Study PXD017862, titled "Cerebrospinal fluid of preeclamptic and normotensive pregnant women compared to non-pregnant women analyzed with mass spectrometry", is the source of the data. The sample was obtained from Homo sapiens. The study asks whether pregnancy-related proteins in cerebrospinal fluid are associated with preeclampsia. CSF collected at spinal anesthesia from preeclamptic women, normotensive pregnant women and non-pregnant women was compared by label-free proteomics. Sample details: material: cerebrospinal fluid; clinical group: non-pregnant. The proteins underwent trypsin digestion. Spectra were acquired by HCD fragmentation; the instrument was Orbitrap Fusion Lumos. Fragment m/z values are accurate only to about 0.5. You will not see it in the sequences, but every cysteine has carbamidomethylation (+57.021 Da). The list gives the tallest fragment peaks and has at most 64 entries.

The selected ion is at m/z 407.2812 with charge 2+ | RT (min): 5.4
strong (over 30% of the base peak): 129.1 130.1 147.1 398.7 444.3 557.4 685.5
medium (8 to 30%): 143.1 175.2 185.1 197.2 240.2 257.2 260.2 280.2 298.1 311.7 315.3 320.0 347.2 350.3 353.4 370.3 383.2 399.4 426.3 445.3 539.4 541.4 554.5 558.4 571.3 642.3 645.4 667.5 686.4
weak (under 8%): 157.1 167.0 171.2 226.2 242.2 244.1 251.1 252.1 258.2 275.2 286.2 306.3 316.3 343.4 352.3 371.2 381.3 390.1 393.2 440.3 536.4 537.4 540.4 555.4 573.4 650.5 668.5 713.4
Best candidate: KKLPSLK (prob. 0.99)
Calculated monoisotopic mass: 812.5484 Da
Error: -0.6 ppm
Backbone bonds with an ion: 6 of 6
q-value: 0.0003
Source protein: Seizure 6-like protein (SEZ6L, Q9BYH1)
Location: 117-123
Neutral mass: 812.548 Da
Residues the ladder does not order: none
Peak identities: 129.1 -> y1-H2O | 147.1 -> y1 | 240.2 -> b2-NH3 | 242.2 -> y2-H2O | 257.2 -> b2 | 260.2 -> y2 | 347.2 -> y3 | 352.3 -> b3-H2O | 370.3 -> b3 | 398.7 -> precursor-H2O++ | 444.3 -> y4 | 445.3 -> y4 M+1 | 536.4 -> b5-H2O | 539.4 -> y5-H2O | 554.5 -> b5 | 557.4 -> y5 | 558.4 -> y5 M+1 | 650.5 -> b6-NH3 | 667.5 -> b6 | 685.5 -> y6 | 686.4 -> y6 M+1